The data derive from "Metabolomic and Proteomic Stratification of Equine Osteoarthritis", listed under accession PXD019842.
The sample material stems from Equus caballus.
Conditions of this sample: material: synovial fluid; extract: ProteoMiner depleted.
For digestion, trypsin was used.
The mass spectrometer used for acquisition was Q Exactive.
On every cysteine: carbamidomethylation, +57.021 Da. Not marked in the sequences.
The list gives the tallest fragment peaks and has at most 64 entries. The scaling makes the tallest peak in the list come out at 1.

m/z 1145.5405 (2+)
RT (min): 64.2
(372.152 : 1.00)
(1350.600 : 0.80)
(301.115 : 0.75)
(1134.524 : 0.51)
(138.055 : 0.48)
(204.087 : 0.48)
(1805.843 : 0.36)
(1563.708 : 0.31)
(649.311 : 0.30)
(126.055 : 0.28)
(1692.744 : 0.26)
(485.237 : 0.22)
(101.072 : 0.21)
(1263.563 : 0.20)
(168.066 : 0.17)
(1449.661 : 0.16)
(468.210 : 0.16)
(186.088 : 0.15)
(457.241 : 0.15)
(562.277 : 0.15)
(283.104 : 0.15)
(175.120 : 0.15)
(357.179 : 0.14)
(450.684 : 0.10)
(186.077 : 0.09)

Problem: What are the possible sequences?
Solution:
1. DGQAILENVSEGGEELSGCLGR - 0.99

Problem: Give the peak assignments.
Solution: [(175.120, "y1"), (562.277, "y5"), (649.311, "y6"), (1134.524, "y11"), (1263.563, "y12"), (1350.600, "y13"), (1449.661, "y14"), (1563.708, "y15"), (1692.744, "y16"), (1805.843, "y17"), (301.115, "b3"), (372.152, "b4"), (485.237, "b5"), (283.104, "b3-H2O"), (468.210, "b5-NH3"), (457.241, "a5"), (186.088, "int. GQ"), (357.179, "int. LEN"), (101.072, "Imm-Q")]

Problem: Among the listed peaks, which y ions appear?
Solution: y1, y5, y6, y11, y12, y13, y14, y15, y16 and y17.

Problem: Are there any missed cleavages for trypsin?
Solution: No missed sites.